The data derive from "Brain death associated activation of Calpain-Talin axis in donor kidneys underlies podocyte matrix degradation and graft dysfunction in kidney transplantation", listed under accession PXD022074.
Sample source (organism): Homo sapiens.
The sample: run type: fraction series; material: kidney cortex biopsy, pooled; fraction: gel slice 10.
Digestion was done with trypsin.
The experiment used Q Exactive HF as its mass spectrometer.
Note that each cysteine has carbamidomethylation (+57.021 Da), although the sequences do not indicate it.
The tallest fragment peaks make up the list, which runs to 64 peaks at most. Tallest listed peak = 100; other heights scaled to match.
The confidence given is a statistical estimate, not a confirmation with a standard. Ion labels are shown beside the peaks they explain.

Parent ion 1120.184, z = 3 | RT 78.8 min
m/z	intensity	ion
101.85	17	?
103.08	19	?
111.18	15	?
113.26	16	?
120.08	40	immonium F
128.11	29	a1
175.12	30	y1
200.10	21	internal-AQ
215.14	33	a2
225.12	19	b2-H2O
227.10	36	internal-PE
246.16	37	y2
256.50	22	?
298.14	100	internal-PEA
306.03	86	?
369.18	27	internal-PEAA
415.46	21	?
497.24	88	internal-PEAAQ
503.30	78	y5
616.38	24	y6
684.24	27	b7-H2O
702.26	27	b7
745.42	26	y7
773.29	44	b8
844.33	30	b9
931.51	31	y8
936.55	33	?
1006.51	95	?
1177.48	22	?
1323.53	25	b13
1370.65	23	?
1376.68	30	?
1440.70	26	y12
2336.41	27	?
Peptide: [+42.0106]-LSGGDDDAAGQFFPEAAQVAYQM[+15.9949]WELSAVAR (prob. 0.40)
Precursor neutral mass: 3357.530 Da